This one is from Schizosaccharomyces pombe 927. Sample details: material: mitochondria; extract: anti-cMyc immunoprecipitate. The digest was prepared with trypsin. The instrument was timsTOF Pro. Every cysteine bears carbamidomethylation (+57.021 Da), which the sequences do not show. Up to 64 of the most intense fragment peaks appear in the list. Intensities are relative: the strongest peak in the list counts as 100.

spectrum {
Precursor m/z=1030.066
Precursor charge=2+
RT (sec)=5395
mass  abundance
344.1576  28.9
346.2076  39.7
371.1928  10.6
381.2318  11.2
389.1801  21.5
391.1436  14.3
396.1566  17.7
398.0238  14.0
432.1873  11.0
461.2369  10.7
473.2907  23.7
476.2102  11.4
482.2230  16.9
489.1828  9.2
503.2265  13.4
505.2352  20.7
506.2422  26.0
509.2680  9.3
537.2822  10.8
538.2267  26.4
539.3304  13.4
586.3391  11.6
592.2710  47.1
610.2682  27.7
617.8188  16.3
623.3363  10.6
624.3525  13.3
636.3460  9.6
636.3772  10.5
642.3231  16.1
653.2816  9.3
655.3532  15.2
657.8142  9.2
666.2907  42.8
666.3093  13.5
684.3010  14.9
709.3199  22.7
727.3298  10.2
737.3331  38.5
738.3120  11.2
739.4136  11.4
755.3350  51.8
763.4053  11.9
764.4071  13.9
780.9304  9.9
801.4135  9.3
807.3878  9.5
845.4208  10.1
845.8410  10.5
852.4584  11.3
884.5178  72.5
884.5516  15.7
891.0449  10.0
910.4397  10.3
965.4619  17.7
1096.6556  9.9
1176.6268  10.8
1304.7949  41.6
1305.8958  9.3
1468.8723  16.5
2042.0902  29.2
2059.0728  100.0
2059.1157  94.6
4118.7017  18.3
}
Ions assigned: 346.21 -> y3; 461.24 -> int(SYPL); 505.24 -> b6; 592.27 -> b7; 755.34 -> b8; 884.52 -> y9; 965.46 -> b10; 1304.79 -> y13; 2059.12 -> p
Possible identities:
1. YAAAGASYPLPIPASGLLAQK: 0.90
Modified residues: none
Monoisotopic mass: 2058.1150 Da
Matched intensity: 30%
Bonds covered: 6 of 20
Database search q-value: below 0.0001
Source protein: Uncharacterized protein C630.07c (SPAC630.07c, Q9UUH5)
Protein positions: 240-260
Measured neutral mass: 2058.117 Da